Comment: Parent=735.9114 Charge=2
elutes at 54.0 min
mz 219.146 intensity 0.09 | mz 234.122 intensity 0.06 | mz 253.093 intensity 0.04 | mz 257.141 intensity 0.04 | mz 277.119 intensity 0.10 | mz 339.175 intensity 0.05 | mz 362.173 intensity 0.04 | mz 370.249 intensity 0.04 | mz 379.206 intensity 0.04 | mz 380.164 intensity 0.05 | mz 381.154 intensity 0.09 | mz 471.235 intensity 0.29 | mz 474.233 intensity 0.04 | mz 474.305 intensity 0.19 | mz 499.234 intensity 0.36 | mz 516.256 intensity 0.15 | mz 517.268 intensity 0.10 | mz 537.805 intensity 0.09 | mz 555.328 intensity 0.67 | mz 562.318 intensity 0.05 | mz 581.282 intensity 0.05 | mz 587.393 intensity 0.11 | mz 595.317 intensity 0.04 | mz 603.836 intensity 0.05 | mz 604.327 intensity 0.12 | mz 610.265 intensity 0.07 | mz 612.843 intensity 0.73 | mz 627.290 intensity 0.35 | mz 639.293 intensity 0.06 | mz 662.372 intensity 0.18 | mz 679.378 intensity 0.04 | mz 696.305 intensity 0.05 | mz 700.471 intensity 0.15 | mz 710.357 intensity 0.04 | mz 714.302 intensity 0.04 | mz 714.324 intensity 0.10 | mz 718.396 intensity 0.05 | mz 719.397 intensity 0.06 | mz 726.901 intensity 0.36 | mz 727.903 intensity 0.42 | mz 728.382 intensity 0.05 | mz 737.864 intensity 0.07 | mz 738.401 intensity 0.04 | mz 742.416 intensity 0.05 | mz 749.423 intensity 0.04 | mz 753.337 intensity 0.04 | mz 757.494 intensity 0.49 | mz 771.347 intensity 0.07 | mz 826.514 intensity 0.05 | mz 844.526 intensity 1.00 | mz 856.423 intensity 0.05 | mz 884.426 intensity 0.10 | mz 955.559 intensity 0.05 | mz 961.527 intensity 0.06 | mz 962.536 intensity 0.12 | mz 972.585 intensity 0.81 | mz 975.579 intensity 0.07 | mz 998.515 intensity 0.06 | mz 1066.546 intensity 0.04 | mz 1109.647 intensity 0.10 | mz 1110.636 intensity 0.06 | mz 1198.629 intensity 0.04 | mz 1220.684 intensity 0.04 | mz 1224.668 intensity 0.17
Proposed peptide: FVDHQSGLLSLVR (99%)
Elemental formula: C66H107N19O19; Theoretical neutral mass: 1469.7991 Da; Share of listed intensity explained: 75%; Backbone bonds with an ion: 9 of 12; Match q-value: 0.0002; Neutral mass: 1469.808 Da
Fragment annotation: a2 219.146; internal DH 253.093; b3 362.173; y3-NH3 370.249; internal DHQ 381.154; a4 471.235; y4 474.305; b4 499.234; y10^2+ 555.328; y5 587.393; y11-H2O^2+ 603.836; y11-NH3^2+ 604.327; b5-NH3 610.265; y11^2+ 612.843; b5 627.290; y12^2+ 662.372; b6-H2O 696.305; y6 700.471; b6 714.324; parent-H2O^2+ 726.901; b7-H2O 753.337; y7 757.494; b7 771.347; y8-H2O 826.514; y8 844.526; b8 884.426; y9-NH3 955.559; y9 972.585; b10-H2O 1066.546; y10 1109.647; y11 1224.668

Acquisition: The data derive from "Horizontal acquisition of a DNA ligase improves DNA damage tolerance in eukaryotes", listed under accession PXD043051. The sample comes from Adineta vaga. Conditions of this sample: material: whole animal soluble protein extract. Enzymatic digestion was performed using trypsin. Mass spectrometer: timsTOF Pro.